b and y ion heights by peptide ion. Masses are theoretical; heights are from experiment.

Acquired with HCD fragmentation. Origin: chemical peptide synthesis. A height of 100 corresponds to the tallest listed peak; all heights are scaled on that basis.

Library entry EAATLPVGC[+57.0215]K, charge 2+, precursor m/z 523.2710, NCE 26
(147.113,2) [y(1)]
(201.087,8) [b(2)]
(272.124,3) [b(3)]
(280.647,4) [y(5)^2]
(307.143,1) [y(2)]
(337.189,2) [y(6)^2]
(364.165,7) [y(3)]
(373.172,2) [b(4)]
(387.713,1) [y(7)^2]
(423.231,3) [y(8)^2]
(463.233,2) [y(4)]
(486.256,1) [b(5)]
(560.286,100) [y(5)]
(673.370,18) [y(6)]
(774.418,15) [y(7)]
(845.455,16) [y(8)]
(916.492,1) [y(9)]

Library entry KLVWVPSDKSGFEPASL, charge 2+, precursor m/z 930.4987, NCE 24
(219.134,5) [y(2)]
(242.186,7) [b(2)]
(290.171,2) [y(3)]
(341.255,22) [b(3)]
(387.224,53) [y(4)]
(516.266,4) [y(5)]
(527.334,22) [b(4)]
(617.801,3) [y(12)^2]
(626.402,93) [b(5)]
(720.356,2) [y(7)]
(737.390,8) [b(13)^2]
(785.917,3) [b(14)^2]
(821.435,14) [b(15)^2]
(864.951,14) [b(16)^2]
(866.451,2) [y(16)^2]
(925.514,6) [b(8)]
(935.483,5) [y(9)]
(1050.510,3) [y(10)]
(1137.542,2) [y(11)]
(1234.595,100) [y(12)]
(1333.663,18) [y(13)]
(1344.731,4) [b(12)]
(1473.774,22) [b(13)]
(1519.743,12) [y(14)]
(1618.811,4) [y(15)]

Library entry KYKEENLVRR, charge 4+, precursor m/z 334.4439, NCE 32
(166.114,2) [y(2)^2]
(175.119,36) [y(1)]
(215.648,5) [y(3)^2]
(272.190,15) [y(4)^2]
(292.166,12) [b(2)]
(329.211,31) [y(5)^2]
(331.220,2) [y(2)]
(348.537,3) [y(8)^3]
(393.733,36) [y(6)^2]
(402.891,4) [y(9)^3]
(430.288,4) [y(3)]
(458.254,100) [y(7)^2]
(522.301,65) [y(8)^2]
(657.415,3) [y(5)]